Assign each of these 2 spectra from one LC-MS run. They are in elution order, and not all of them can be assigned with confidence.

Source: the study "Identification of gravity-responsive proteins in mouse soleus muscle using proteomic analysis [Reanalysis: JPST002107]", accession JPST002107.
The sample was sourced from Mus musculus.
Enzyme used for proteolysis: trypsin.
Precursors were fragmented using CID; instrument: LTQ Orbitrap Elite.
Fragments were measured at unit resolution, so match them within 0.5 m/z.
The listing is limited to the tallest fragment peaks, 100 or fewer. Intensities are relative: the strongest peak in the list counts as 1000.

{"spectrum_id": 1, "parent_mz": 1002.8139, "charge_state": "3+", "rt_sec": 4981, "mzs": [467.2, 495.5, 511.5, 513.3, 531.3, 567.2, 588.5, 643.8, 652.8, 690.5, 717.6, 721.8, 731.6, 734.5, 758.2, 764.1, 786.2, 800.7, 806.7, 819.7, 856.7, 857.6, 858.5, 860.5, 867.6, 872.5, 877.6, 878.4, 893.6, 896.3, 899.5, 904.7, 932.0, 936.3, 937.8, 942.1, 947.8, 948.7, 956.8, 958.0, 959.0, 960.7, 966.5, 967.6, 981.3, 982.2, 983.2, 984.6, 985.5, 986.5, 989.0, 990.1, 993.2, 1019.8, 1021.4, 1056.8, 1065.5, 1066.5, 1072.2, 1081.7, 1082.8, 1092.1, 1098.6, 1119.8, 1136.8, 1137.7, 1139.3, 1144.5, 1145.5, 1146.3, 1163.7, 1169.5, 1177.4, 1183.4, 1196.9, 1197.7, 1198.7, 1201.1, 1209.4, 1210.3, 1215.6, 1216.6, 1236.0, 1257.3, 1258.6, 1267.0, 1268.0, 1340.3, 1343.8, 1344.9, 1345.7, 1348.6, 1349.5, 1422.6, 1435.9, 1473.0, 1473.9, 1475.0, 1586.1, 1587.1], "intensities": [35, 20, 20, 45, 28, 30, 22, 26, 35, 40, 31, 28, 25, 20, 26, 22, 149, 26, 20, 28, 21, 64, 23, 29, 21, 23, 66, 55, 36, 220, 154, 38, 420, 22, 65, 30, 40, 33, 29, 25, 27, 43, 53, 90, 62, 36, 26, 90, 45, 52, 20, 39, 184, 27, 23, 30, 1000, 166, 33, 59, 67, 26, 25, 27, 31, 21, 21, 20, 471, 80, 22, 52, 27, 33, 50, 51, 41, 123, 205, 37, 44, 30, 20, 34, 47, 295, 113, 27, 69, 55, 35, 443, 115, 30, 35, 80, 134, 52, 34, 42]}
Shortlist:
#1 YFYDQC(+57.02)PAVAGYGPIEQ(+0.98)LPDYNRIR - low
#2 YFYDQC(+57.02)PAVAGYGPIEQLPDYN(+0.98)RIR - very low
Positional isomers that this scan does not fully resolve.
Observed mass: 3005.420 Da
Ion assignments, taking the likeliest candidate: 786.2 = y13++ or b14-H2O++; 896.3 = y15++; 899.5 = y23+++; 932.0 = y16++; 1065.5 = y19++; 1144.5 = b9; 1145.5 = y20++; 1201.1 = y21-NH3++ or y21-H2O++; 1209.4 = y21++; 1215.6 = b10; 1216.6 = b10 13C; 1267.0 = y22++; 1348.6 = y23++

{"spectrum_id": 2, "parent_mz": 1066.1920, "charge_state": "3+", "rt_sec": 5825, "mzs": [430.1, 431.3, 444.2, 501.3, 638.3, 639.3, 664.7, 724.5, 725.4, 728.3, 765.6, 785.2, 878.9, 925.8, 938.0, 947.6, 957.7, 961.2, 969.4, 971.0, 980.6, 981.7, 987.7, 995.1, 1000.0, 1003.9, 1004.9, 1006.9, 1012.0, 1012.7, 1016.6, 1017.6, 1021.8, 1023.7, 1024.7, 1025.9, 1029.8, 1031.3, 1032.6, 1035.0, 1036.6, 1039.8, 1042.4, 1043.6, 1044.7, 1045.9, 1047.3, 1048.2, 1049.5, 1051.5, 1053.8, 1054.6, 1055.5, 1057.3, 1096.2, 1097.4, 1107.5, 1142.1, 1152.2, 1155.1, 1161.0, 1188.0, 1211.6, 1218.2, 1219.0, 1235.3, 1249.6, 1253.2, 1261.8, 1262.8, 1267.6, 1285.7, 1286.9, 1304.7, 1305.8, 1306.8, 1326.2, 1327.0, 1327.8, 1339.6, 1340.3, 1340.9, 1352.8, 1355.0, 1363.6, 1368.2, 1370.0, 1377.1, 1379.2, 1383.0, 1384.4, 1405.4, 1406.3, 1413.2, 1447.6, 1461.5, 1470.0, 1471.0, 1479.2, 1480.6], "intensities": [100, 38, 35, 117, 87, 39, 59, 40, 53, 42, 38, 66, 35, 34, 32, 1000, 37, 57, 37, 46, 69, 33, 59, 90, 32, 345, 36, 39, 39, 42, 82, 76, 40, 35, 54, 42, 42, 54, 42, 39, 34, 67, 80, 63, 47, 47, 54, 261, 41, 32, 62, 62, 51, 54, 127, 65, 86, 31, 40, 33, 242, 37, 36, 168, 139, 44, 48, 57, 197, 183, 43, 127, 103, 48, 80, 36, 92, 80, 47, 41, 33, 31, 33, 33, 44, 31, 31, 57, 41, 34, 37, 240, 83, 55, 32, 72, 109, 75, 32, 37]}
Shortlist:
#1 EQEGTESDEGQLPQVLEELKDLQ(+0.98)VAPGTR - low
#2 EQEGTESDEGQLPQ(+0.98)VLEELKDLQVAPGTR - very low
#3 EQEGTESDEGQLPQVLEELKDLQVAPGTR as its M+1 isotope - very low
Observed mass: 3195.554 Da
Ion assignments, taking the likeliest candidate: 430.1 = y4; 431.3 = y4 13C; 444.2 = b4; 501.3 = y5; 947.6 = y17++; 995.1 = y18-H2O++; 1003.9 = y18++; 1161.0 = y21++; 1470.0 = y27++